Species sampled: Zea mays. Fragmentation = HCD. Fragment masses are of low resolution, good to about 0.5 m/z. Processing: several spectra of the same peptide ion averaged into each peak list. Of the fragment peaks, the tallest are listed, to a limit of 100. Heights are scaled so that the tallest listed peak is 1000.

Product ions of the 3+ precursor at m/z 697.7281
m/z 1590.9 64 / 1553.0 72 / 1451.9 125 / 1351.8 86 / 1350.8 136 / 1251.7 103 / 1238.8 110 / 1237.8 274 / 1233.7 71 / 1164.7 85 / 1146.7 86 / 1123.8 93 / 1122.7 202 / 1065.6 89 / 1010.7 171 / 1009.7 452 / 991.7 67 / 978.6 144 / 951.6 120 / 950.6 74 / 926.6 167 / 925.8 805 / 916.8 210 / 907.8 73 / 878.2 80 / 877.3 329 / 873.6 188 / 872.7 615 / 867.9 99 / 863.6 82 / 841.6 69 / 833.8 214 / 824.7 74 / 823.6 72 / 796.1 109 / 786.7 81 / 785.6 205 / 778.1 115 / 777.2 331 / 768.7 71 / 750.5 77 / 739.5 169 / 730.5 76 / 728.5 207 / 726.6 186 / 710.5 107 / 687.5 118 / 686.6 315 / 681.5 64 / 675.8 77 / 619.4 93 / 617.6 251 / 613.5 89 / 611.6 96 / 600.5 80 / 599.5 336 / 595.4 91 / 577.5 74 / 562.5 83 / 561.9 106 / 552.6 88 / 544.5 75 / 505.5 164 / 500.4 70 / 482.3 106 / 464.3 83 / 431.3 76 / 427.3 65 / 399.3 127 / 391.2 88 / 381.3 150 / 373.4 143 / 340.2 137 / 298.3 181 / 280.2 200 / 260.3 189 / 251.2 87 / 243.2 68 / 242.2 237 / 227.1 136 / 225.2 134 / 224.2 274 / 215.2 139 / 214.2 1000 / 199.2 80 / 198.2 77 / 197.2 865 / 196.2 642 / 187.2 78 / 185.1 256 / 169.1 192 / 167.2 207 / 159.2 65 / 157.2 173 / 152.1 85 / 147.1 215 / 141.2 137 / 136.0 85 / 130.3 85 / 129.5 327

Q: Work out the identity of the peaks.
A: 147.1 -> y1; 187.2 -> y3++; 214.2 -> a2; 224.2 -> b2-H2O; 242.2 -> b2; 260.3 -> y2; 373.4 -> y3; 505.5 -> y9++; 561.9 -> y10++; 599.5 -> y5; 600.5 -> y5 M+1; 617.6 -> y17+++; 619.4 -> y11++; 675.8 -> y12++; 686.6 -> y6; 687.5 -> y6 M+1; 726.6 -> y13++; 777.2 -> y14++; 785.6 -> y7; 786.7 -> y7 M+1; 824.7 -> y15-H2O++; 833.8 -> y15++; 872.7 -> y8; 873.6 -> y8 M+1; 877.3 -> y16++; 916.8 -> b17++ or y17-H2O++; 925.8 -> y17++; 951.6 -> b9-H2O; 1009.7 -> y9; 1010.7 -> y9 M+1; 1122.7 -> y10; 1123.8 -> y10 M+1; 1237.8 -> y11; 1238.8 -> y11 M+1; 1350.8 -> y12; 1351.8 -> y12 M+1; 1451.9 -> y13; 1553.0 -> y14

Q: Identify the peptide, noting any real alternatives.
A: QLPSLTTLDLHSVSPELLK - 99%

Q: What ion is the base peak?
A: The signal at m/z 214.2 is annotated a2: the first 2 residues (QL), charge 1+, minus CO.

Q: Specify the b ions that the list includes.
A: b2.

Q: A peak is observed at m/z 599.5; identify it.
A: m/z: 599.5 | Ion: y5 | Description: the last 5 residues (PELLK), charge 1+